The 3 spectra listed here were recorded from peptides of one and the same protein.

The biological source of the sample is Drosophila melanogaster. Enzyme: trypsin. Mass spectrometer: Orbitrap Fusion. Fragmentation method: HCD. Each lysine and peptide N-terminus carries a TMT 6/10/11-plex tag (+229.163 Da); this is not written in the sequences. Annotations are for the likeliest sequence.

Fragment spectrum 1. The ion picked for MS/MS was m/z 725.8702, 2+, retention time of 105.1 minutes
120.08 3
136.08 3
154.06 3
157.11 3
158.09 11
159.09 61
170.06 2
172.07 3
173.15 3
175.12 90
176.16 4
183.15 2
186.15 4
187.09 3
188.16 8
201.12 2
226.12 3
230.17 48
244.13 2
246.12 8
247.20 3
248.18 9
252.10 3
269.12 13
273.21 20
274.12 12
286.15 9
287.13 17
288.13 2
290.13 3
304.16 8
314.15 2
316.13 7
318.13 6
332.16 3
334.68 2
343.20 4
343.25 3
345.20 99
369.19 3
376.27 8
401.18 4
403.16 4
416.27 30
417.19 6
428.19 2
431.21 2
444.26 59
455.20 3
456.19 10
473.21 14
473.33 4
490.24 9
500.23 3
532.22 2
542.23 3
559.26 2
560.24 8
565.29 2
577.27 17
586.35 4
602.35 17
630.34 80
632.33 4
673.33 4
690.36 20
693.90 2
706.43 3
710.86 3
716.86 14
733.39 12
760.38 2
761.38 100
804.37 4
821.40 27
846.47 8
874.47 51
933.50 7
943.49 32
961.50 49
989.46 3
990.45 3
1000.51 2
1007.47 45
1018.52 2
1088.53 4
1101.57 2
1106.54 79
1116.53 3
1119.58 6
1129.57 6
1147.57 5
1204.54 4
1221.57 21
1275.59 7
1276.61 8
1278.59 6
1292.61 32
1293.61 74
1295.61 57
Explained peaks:
  175.12 y1 +R
  304.16 y2 +E
  490.24 y3 +W
  577.27 y4 +S
  690.36 y5 +L
  821.40 y6 +M
  1007.47 y7 +W
  1106.54 y8 +V
  345.20 b1 +D
  444.26 b2 +V
  630.34 b3 +W
  761.38 b4 +M
  874.47 b5 +L
  961.50 b6 +S
  157.11 y1-H2O
  158.09 y1-NH3
  287.13 y2-NH3
  473.21 y3-NH3
  559.26 y4-H2O
  560.24 y4-NH3
  673.33 y5-NH3
  804.37 y6-NH3
  989.46 y7-H2O
  990.45 y7-NH3
  1088.53 y8-H2O
  943.49 b6-H2O
  1129.57 b7-H2O
  416.27 a2
  602.35 a3
  733.39 a4
  846.47 a5
  933.50 a6
  716.86 prec-H2O^2
  201.12 internal-LS
  246.12 internal-SW-CO
  274.12 internal-SW
  286.15 internal-VW
  288.13 internal-WE-CO
  290.13 internal-WM-CO
  314.15 internal-MLS-H2O
  316.13 internal-WE
  318.13 internal-WM
  332.16 internal-MLS
  403.16 internal-SWE
  417.19 internal-VWM
  431.21 internal-WML
  159.09 W immonium
  230.17 tag ion
Candidate: DVWMLSWER, probability 0.99

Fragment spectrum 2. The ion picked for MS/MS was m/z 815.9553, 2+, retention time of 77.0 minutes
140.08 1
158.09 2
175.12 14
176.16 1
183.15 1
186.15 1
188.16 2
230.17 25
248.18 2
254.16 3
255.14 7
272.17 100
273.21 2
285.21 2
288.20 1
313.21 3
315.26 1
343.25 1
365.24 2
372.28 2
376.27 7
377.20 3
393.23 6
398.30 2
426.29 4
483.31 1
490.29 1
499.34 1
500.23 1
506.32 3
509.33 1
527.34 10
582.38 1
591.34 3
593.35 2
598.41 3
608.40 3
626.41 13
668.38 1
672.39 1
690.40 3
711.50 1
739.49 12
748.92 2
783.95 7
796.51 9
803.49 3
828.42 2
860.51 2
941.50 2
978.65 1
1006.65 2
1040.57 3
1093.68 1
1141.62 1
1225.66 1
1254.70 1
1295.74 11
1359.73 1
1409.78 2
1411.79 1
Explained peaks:
  175.12 y1 +R
  272.17 y2 +P
  828.42 y8
  941.50 y9 +L
  1040.57 y10 +V
  1141.62 y11 +T
  1254.70 y12 +L
  377.20 b1 +M[+15.9949]
  490.29 b2 +L
  591.34 b3 +T
  690.40 b4 +V
  803.49 b5 +L
  860.51 b6 +G
  1359.73 b11
  158.09 y1-NH3
  254.16 y2-H2O
  255.14 y2-NH3
  426.29 b2-CH4SO
  527.34 b3-CH4SO
  626.41 b4-CH4SO
  672.39 b4-H2O
  739.49 b5-CH4SO
  796.51 b6-CH4SO
  1006.65 b8-CH4SO
  1093.68 b9-CH4SO
  1295.74 b11-CH4SO
  783.95 prec-CH4SO^2
  500.23 internal-PISSD
  230.17 tag ion
Candidate: M[+15.9949]LTVLGPISSDPR, probability 0.99

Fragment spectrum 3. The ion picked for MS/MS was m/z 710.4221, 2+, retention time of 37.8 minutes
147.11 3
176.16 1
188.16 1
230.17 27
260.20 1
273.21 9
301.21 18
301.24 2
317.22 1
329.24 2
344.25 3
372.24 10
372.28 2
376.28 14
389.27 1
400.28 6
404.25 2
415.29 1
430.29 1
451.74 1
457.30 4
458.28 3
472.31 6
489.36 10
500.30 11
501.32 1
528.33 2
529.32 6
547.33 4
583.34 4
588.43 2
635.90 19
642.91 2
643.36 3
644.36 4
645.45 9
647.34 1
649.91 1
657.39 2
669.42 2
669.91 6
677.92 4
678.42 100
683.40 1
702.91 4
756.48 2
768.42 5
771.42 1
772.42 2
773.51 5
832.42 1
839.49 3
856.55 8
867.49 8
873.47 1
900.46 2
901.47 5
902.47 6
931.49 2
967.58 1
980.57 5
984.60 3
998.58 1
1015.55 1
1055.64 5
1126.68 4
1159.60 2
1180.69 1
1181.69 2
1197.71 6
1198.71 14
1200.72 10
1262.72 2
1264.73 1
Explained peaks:
  376.28 y1 +K
  489.36 y2 +L
  588.43 y3 +V
  645.45 y4 +G
  773.51 y5 +Q
  301.21 b1 +A
  372.24 b2 +A
  500.30 b3 +Q
  647.34 b4 +M[+15.9949]
  832.42 b6 +QG
  931.49 b7 +V
  756.48 y5-NH3
  856.55 y6-CH4SO
  984.60 y7-CH4SO
  1055.64 y8-CH4SO
  583.34 b4-CH4SO
  768.42 b6-CH4SO
  867.49 b7-CH4SO
  980.57 b8-CH4SO
  273.21 a1
  344.25 a2
  472.31 a3
  678.42 prec-CH4SO^2
  230.17 tag ion
Candidate: AAQM[+15.9949]QGVLK, probability 0.99

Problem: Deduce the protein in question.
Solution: Short stop, isoform H (shot, A1Z9J3).